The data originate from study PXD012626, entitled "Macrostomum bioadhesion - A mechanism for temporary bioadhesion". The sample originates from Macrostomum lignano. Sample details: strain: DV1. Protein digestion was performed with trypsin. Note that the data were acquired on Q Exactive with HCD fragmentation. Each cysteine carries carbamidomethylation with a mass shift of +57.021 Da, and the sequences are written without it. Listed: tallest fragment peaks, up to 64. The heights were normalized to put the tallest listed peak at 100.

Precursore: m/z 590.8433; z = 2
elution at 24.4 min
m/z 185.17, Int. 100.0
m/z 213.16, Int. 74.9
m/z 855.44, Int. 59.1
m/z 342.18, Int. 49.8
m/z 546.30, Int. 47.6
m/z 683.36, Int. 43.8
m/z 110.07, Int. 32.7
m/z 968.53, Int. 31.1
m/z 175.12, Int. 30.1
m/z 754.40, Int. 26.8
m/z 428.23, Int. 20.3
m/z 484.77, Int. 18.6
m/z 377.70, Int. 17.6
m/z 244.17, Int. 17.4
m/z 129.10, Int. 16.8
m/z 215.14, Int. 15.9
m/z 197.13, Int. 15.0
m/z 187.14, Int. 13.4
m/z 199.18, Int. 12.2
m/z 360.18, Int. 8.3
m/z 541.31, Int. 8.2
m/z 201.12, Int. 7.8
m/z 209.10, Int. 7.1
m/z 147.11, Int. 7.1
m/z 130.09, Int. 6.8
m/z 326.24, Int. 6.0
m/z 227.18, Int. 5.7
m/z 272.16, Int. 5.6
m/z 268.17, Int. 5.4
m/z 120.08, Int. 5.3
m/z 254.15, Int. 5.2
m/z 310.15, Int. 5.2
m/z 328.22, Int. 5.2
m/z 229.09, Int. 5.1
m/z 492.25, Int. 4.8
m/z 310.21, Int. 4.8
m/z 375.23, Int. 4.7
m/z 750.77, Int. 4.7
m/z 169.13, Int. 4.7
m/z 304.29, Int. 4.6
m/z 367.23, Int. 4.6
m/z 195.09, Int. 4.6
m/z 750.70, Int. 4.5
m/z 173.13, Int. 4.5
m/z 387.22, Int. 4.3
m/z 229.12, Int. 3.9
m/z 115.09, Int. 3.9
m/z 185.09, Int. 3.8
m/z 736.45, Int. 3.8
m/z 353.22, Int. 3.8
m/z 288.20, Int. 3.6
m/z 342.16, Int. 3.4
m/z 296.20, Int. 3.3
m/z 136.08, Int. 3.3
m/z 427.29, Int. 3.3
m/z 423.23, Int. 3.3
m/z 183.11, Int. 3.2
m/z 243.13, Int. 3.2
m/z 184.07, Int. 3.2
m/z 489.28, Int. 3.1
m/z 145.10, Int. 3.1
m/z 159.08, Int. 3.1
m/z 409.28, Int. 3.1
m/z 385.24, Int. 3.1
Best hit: VLITAHGNSLR
P(correct): 0.99
Could also be: none
Modified residues: none
Explained intensity: 81%
Observed mass: 1179.672 Da
Residues whose order the peaks leave open: none
Ions assigned: 175.12 [y1]; 288.20 [y2]; 375.23 [y3]; 489.28 [y4]; 546.30 [y5]; 683.36 [y6]; 342.18 [y6^2]; 754.40 [y7]; 377.70 [y7^2]; 855.44 [y8]; 428.23 [y8^2]; 968.53 [y9]; 484.77 [y9^2]; 541.31 [y10^2]; 213.16 [b2]; 326.24 [b3]; 427.29 [b4]; 409.28 [b4-18]; 185.17 [a2]; 173.13 [int. SL-28]; 183.11 [int. SL-18]; 187.14 [int. IT-28]; 195.09 [int. HG]; 197.13 [int. IT-18]; 199.18 [int. LI-28]; 201.12 [int. SL]; 209.10 [int. AH]; 215.14 [int. IT]; 227.18 [int. LI]; 310.15 [int. TAH]; 310.21 [int. LIT-18]; 328.22 [int. LIT]; 423.23 [int. ITAH]; 110.07 [H immonium]